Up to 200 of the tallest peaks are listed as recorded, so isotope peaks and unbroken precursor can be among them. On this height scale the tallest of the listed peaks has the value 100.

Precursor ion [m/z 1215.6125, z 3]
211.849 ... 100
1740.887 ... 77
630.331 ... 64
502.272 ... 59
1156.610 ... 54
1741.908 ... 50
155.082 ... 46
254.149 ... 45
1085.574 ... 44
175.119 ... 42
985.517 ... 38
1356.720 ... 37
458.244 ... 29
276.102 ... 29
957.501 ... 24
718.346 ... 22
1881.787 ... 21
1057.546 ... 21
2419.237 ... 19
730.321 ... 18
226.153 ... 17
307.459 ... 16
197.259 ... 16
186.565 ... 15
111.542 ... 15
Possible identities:
#1 SMGITDLPGGFVLTGGQAAMPGVMSLAQDVLQNNVR, probability 0.90
Modified residues: none | Formula: C156H258N44O50S3 | Precursor mass error: -0.1 ppm | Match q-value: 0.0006 | Precursor neutral mass: 3643.816 Da | Order not fixed by the main ion series: S1-G3, I4-L7, P8-M20, P21-M24, S25-L26, D29-L31, N33-V35
Peak identities:
mz,ion
155.082,internal PG
175.119,y1
254.149,internal PGV
276.102,b3
502.272,y4
630.331,y5
718.346,b7
957.501,y8
1085.574,y9
1156.610,y10
1356.720,y12
1740.887,y16

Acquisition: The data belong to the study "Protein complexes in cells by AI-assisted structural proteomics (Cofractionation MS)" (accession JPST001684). The sample analysed here came from Bacillus subtilis subsp. subtilis str. 168. Recorded for this sample: strain: 168. The protease used was trypsin. These spectra were measured on Q Exactive.